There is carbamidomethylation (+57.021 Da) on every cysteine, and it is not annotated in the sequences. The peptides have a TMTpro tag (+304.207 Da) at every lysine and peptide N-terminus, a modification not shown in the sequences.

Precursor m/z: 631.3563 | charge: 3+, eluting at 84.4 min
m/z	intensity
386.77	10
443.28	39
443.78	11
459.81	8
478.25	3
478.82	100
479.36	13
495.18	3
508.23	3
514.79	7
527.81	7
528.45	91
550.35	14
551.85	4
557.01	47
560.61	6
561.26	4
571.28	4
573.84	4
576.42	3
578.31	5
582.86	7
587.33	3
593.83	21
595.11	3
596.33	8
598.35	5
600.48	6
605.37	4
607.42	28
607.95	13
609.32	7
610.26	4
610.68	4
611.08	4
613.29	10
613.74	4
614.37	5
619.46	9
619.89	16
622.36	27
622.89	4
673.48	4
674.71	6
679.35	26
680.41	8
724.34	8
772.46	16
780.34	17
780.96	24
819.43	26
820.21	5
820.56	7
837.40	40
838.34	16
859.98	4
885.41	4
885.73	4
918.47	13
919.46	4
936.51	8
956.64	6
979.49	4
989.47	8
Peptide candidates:
- TPLGVIAVGTGNDFAR (99%)
Modified residues: only the fixed ones | Molecular formula: C78[13C]7H139N21[15N]2O25 | Precursor error: -0.9 ppm | Bonds covered: 9 of 15 | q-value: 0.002 | Protein: Diacylglycerol kinase-related protein (KY5_1433c, A0A291Q400) | Protein's organism: Streptomyces formicae | Measured neutral mass: 1891.047 Da | Residues whose order the peaks leave open: T1-G4, D13-R16
Fragment matches: 508.23 [y4], 622.36 [y5], 679.35 [y6], 780.34 [y7], 837.40 [y8], 936.51 [y9], 673.48 [b4], 772.46 [b5], 386.77 [b5++], 885.73 [b6], 443.28 [b6++], 956.64 [b7], 478.82 [b7++], 528.45 [b8++], 557.01 [b9++], 607.42 [b10++], 819.43 [y8-H2O], 918.47 [y9-H2O], 680.41 [y6 13C], 838.34 [y8 13C]

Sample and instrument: This one is from Streptomyces formicae. Conditions of this sample: material: whole-cell biomass; medium: SFM agar; time: 5 days growth. The protein sample was treated with trypsin for digestion. The peptide ions were fragmented by CID; the mass spectrometer was Orbitrap Eclipse. Fragments were measured at unit resolution, so match them within 0.5 m/z.